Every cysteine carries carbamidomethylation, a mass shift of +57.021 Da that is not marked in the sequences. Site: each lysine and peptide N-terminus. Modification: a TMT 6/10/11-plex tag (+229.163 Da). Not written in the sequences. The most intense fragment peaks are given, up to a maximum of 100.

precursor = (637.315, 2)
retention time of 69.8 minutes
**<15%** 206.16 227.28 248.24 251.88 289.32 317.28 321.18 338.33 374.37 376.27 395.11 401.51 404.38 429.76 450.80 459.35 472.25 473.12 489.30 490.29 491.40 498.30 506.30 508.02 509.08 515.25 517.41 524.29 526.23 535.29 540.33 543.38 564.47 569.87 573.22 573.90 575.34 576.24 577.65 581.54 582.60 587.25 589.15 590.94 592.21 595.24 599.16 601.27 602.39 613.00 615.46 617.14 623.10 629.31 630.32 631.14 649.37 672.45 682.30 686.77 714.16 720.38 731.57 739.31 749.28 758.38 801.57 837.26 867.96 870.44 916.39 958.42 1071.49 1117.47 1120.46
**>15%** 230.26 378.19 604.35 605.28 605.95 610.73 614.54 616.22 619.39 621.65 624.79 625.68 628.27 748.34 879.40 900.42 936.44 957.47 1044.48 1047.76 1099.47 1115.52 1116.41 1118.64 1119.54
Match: SSMGGVMGYR - very strong
Modified residues: only the fixed ones | Elemental formula: C50[13C]4H89N14[15N]O16S2 | Calculated mass: 1272.6158 Da | Share of listed intensity explained: 30% | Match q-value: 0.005 | Protein: NAD(P) transhydrogenase, mitochondrial (PAPYR_8461, B0F474) | Neutral mass: 1272.615 Da | Specificity: one end was not made by the enzyme | Order not fixed by the main ion series: none
Peak assignments: y3 +GYR at 395.11, y4 +M at 526.23, y6 +GV at 682.30, y7 +G at 739.31, y8 +M at 870.44, y9 +S at 957.47, b1 +S at 317.28, b3 +SM at 535.29, b4 +G at 592.21, b5 +G at 649.37, b6 +V at 748.34, b7 +M at 879.40, b8 +G at 936.44, b9 +Y at 1099.47, y2-NH3 at 321.18, y3-NH3 at 378.19, a2 at 376.27, a6 at 720.38, a9 at 1071.49, parent-H2O^2 at 628.27, b6 iso1 at 749.28, y9 iso1 at 958.42

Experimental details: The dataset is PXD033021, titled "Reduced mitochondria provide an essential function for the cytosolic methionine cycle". The analysed material came from Paratrimastix pyriformis. Recorded for this sample: material: cells; tmt channels: differential centrifugation subcellular fractions (LOPIT). Digestion was done with trypsin. How were the spectra acquired? On Orbitrap Fusion, using CID. Fragments were measured at unit resolution, so match them within 0.5 m/z.